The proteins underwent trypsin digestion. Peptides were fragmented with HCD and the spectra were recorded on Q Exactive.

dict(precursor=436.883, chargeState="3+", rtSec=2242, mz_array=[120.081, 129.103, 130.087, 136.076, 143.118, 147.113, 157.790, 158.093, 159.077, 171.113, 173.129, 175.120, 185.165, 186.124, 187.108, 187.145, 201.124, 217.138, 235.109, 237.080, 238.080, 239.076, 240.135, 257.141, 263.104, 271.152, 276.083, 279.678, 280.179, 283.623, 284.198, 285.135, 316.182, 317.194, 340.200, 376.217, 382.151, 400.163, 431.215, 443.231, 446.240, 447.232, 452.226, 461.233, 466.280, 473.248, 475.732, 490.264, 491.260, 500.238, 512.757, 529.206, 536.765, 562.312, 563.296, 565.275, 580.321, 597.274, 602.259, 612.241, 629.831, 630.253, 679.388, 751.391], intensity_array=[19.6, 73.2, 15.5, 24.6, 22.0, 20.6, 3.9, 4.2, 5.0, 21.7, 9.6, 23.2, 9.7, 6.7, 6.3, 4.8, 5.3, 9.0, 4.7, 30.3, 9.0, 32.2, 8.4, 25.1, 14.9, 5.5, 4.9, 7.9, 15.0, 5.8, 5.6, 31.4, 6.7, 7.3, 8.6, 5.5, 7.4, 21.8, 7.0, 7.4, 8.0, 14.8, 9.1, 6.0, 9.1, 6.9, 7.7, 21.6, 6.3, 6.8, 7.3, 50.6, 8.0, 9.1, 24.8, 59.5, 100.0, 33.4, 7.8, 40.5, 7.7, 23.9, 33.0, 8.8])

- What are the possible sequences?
  * HFDETVNRYK, 99%

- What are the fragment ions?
  120.081 imm F | 129.103 y(1)-H2O+ | 130.087 y(1)-NH3+ | 136.076 imm Y | 147.113 y(1)+ | 173.129 int(TV-CO) | 201.124 int(TV) | 235.109 int(FD-CO) | 257.141 a(2)+ | 263.104 int(FD) | 271.152 int(NR) | 285.135 b(2)+ | 340.200 y(5)++ | 382.151 b(3)-H2O+ | 400.163 b(3)+ | 446.240 y(7)-H2O++ | 466.280 y(3)+ | 500.238 b(8)++ | 512.757 y(8)++ | 529.206 b(4)+ | 562.312 y(4)-H2O+ | 563.296 y(4)-NH3+ | 580.321 y(4)+ | 602.259 a(5)+ | 612.241 b(5)-H2O+ | 630.253 b(5)+ | 679.388 y(5)+

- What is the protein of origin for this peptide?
  Dolichyl-diphosphooligosaccharide--protein glycosyltransferase subunit 1 (RPN1, P04843), residues 495 to 504.

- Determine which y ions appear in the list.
  y1, y3, y4, y5 and y8.